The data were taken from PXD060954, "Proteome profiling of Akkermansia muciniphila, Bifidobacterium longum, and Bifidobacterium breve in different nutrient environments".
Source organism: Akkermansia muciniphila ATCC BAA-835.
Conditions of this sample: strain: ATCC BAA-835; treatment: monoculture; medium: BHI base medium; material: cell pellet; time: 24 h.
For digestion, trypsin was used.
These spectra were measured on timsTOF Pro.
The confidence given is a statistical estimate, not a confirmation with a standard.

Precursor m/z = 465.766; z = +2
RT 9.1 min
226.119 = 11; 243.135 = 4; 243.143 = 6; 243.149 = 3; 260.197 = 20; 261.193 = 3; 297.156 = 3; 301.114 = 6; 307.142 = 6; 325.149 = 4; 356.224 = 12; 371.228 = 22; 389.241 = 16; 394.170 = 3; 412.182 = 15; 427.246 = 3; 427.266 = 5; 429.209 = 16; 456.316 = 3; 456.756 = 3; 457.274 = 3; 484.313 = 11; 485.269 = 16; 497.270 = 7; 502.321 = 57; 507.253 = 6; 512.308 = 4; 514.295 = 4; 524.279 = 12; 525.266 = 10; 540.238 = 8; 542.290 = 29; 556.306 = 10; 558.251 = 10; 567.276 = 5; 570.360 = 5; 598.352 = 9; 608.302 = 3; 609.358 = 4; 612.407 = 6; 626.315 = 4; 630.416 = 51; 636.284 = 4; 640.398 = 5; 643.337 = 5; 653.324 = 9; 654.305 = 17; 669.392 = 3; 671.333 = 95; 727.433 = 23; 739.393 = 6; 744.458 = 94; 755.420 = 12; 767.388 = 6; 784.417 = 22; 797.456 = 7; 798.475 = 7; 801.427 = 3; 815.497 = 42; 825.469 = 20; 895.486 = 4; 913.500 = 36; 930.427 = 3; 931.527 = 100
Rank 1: DANKIEIK
Confidence: secure
Elemental formula: C40H71N11O14
Share of listed intensity explained: 66%
Cleavages seen: 7 of 7
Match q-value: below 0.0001
Protein: Large ribosomal subunit protein uL23 (rplW, B2UMT8)
Neutral mass: 929.517 Da
Peak identities:
m/z 260.20: y2
m/z 389.24: y3
m/z 502.32: y4
m/z 630.42: y5
m/z 744.46: y6
m/z 815.50: y7
m/z 301.11: b3
m/z 429.21: b4
m/z 542.29: b5
m/z 671.33: b6
m/z 784.42: b7
m/z 371.23: y3-18
m/z 484.31: y4-18
m/z 243.15: y4-17(2+)
m/z 612.41: y5-18
m/z 727.43: y6-17
m/z 798.48: y7-17
m/z 412.18: b4-17
m/z 524.28: b5-18
m/z 525.27: b5-17
m/z 653.32: b6-18
m/z 654.31: b6-17
m/z 767.39: b7-17
m/z 514.30: a5
m/z 643.34: a6
m/z 456.76: precursor-18(2+)
m/z 243.14: int IE
m/z 243.14: int NK
m/z 427.27: int ANKI
m/z 485.27: int NKIE